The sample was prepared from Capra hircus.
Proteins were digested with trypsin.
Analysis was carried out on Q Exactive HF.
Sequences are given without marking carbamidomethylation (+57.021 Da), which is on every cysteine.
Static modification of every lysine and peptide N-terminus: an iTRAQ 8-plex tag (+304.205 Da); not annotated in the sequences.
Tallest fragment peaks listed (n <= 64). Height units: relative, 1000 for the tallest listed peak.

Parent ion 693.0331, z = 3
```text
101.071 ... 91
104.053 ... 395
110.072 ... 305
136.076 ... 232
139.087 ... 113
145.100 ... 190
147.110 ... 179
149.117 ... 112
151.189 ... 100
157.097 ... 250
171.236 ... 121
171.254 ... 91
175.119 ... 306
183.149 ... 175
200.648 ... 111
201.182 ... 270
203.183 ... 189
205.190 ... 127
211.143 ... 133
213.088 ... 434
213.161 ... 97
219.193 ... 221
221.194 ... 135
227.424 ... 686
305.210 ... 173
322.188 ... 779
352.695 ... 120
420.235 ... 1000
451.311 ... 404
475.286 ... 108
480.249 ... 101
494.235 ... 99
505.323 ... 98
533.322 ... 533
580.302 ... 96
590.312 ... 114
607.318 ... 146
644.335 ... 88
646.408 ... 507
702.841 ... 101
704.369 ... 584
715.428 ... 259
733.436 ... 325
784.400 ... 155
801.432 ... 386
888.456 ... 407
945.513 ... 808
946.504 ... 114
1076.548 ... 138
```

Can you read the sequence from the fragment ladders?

Neutral mass 2076.077 Da (precursor m/z 693.0331, 3+).

y ladder, starting at 19.018 for water plus a proton, read from the C-terminus:
y1 175.119: +156.101 = R
y2 322.188: +147.069 = F
y4 494.235: +172.047 = a gap, perhaps D + G
y5 607.318: +113.083 = L/I
y6 704.369: +97.051 = P
y7 801.432: +97.063 = P
y8 888.456: +87.024 = S
Spacing between the final y ion and MH+: 1188.63 = an unassigned stretch

b ions, from the N-terminus, starting at a proton (1.007):
b1 420.235: +419.228 = D with the terminal +304.21
b2 533.322: +113.087 = L/I
b3 646.408: +113.086 = L/I
b4 733.436: +87.028 = S
b6 945.513: +212.077 = a gap, perhaps D + P
b7 1076.548: +131.035 = M

The complement of y 888.456 lies 113.09 from b 1076.548: L/I

These singly charged ions give only part of the sequence: DLLS{212.077}MLSPPL{172.047}FR. Leu and Ile weigh the same, so both are written L.

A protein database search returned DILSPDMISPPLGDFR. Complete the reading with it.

Gap 212.077 -> PD (212.080)
Gap 172.047 -> GD (172.048)
Total: 2076.087 Da calculated, 2076.077 Da from the precursor.

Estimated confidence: 99%
Interpreted peaks:
420.235	b1
945.513	b6
322.188	y2
704.369	y6
533.322	b2
646.408	b3
213.088	internal PD
888.456	y8
104.053	immonium M
801.432	y7
733.436	b4
175.119	y1
715.428	b4-H2O
183.149	internal PL-CO
305.210	tag ion
784.400	y7-NH3
607.318	y5
1076.548	b7
211.143	internal PL
352.695	y6²⁺
494.235	y4
505.323	a2